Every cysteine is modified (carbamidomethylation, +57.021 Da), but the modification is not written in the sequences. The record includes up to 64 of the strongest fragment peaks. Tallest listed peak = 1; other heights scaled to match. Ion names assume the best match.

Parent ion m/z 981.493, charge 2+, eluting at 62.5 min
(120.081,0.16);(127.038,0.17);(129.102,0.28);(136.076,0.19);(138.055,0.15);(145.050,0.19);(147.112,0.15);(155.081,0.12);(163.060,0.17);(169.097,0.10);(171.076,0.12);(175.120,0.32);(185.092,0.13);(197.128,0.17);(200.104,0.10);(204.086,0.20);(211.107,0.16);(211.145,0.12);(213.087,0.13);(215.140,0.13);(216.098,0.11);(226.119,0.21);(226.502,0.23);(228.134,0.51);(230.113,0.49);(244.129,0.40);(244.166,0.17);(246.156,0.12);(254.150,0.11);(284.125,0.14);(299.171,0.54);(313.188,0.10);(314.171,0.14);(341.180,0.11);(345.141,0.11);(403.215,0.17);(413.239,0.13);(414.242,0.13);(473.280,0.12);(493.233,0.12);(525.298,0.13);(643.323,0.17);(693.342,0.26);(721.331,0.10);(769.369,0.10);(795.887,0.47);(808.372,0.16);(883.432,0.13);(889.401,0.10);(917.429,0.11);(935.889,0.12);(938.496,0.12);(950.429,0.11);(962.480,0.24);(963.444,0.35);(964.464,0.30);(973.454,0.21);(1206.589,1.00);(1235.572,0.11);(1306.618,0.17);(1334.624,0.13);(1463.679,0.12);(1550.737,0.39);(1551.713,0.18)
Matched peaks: y1 +R at 175.120; y5 at 693.342; y6 +D at 808.372; y10 at 1206.589; y11 +Q at 1334.624; y12 +E at 1463.679; y13 +S at 1550.737; b2 +VQ at 228.134; b3 +A at 299.171; b2-NH3 at 211.107; int. QAL at 313.188; int. SEQ at 345.141; imm(F) at 120.081; imm(Y) at 136.076
Suggested sequence: VQALSEQPTTVDFAHYR, 99%
PTMs: none
Formula: C87H132N24O28
Calculated monoisotopic mass: 1960.9643 Da
Bond coverage: 9 of 16
From protein: ATP synthase subunit d, mitochondrial (ATP7, A0ABP0D3H0)
Position in protein: 43-59
Observed mass: 1960.971 Da
Residues whose order the peaks leave open: V1-Q2, P8-V11, F13-Y16

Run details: The origin of the sample is Sporothrix sp. Cleavage enzyme: trypsin. Spectra from Orbitrap Exploris 480, fragmentation method HCD.